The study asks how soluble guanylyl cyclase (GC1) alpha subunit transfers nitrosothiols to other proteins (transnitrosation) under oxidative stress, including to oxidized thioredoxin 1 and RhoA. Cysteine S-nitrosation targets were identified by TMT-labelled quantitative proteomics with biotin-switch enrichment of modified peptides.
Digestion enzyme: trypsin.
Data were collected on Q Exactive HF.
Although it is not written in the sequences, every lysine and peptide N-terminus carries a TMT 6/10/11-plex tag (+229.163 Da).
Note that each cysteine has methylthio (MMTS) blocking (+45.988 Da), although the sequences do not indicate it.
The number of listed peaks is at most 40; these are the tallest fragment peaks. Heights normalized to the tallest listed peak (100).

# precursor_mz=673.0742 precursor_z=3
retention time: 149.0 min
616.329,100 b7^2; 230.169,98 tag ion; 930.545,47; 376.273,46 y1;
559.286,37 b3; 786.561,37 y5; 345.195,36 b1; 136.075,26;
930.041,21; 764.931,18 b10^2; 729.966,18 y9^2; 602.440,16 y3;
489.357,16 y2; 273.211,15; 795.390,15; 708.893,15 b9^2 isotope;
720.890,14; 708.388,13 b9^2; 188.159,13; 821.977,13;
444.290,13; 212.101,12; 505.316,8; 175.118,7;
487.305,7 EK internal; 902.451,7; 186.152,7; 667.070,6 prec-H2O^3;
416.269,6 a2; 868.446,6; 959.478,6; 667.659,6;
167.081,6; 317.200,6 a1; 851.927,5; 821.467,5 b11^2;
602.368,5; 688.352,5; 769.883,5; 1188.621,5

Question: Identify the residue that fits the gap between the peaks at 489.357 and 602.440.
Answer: Delta = 113.083; match: leucine or isoleucine (L/I) (residue mass 113.084).

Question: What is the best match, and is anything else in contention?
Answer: DVDEKADIALIK
Posterior probability: 0.99

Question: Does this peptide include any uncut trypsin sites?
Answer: Missed after K5; count 1.

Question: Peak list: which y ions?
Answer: y1, y2, y3, y5 and y9.

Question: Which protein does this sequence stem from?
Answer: Serine protease HTRA1 (Htra1, Q9R118, Mus musculus), residues 244 to 255 (other genes whose proteins hold it: 1).

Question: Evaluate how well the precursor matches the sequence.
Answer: By calculation the m/z is 673.0765, which means an error of -3.4 ppm.